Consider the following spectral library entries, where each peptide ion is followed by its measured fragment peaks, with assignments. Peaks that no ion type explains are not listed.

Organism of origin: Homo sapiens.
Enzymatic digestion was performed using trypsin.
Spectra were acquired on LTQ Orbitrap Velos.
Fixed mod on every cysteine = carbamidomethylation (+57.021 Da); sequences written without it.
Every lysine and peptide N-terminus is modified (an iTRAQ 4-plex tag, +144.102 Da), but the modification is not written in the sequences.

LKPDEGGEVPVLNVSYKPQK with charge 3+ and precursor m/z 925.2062
1) 169.134 18 = internal VP-CO
2) 197.130 19 = internal VP
3) 228.135 4 = internal LN
4) 291.216 17 = y1
5) 310.214 8 = internal PVL
6) 327.203 2 = internal VLN
7) 370.259 2 = internal KP
8) 371.740 9 = b4^2+
9) 394.769 4 = y4^2+
10) 402.249 2 = y2-NH3
11) 419.275 2 = y2
12) 424.257 15 = internal PVLN
13) 436.266 4 = b5^2+
14) 464.773 3 = b6^2+
15) 476.300 5 = y5^2+
16) 493.285 9 = b7^2+
17) 502.401 6 = a2
18) 516.329 81 = y3
19) 519.816 14 = y6^2+
20) 530.393 37 = b2
21) 557.805 100 = b8^2+
22) 569.351 8 = y7^2+
23) 585.218 8 = internal PDEGGE
24) 598.333 10 = b9-H2O^2+
25) 607.341 73 = b9^2+
26) 626.372 11 = y8^2+
27) 655.866 23 = b10^2+
28) 682.916 20 = y9^2+
29) 705.401 14 = b11^2+
30) 742.476 20 = b4
31) 761.943 5 = b12^2+
32) 772.464 7 = y11-NH3^2+
33) 780.975 32 = y11^2+
34) 788.528 18 = y4
35) 818.960 4 = b13^2+
36) 830.510 5 = y12^2+
37) 839.480 3 = y19^3+
38) 868.507 2 = b14^2+
39) 871.515 7 = b5
40) 919.197 2 = precursor-H2O^3+
41) 919.534 5 = precursor-NH3^3+
42) 951.593 9 = y5
43) 985.559 3 = b7
44) 1038.624 14 = y6
45) 1114.605 11 = b8
46) 1129.646 2 = b17^2+
47) 1137.695 5 = y7
48) 1213.673 28 = b9
49) 1251.738 12 = y8
50) 1364.821 8 = y9
51) 1409.786 2 = b11
52) 1560.940 4 = y11
Confidence in the match: 0.99

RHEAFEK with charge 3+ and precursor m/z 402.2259
1) 102.055 9 = Imm-E
2) 110.071 23 = Imm-H
3) 120.081 40 = Imm-F
4) 145.108 15 = cleaved tag
5) 173.092 3 = internal EA-CO
6) 191.117 6 = internal AF-CO
7) 201.087 3 = internal EA
8) 201.627 4 = y2-H2O^2+
9) 211.125 10 = b2-NH3^2+
10) 219.113 2 = internal AF
11) 219.638 31 = b2^2+
12) 239.113 4 = internal HE-CO
13) 249.098 4 = internal HE-H2O
14) 249.123 5 = internal FE-CO
15) 267.109 8 = internal HE
16) 275.646 29 = b3-NH3^2+
17) 277.119 4 = internal FE
18) 284.159 90 = b3^2+
19) 291.215 100 = y1
20) 301.211 12 = b1
21) 311.165 20 = b4-NH3^2+
22) 319.678 58 = b4^2+
23) 393.213 13 = b5^2+
24) 396.223 15 = precursor-H2O^3+
25) 420.257 65 = y2
26) 421.242 12 = b2-NH3
27) 438.267 9 = b2
28) 443.734 5 = y6-H2O^2+
29) 452.736 8 = y6^2+
30) 457.733 11 = b6^2+
31) 539.318 4 = a3
32) 550.284 9 = b3-NH3
33) 567.324 77 = y3
34) 621.321 9 = b4-NH3
35) 749.394 6 = y5-H2O
36) 757.422 4 = a5
37) 767.398 7 = y5
38) 785.419 5 = b5
39) 914.457 2 = b6
Confidence in the match: 0.98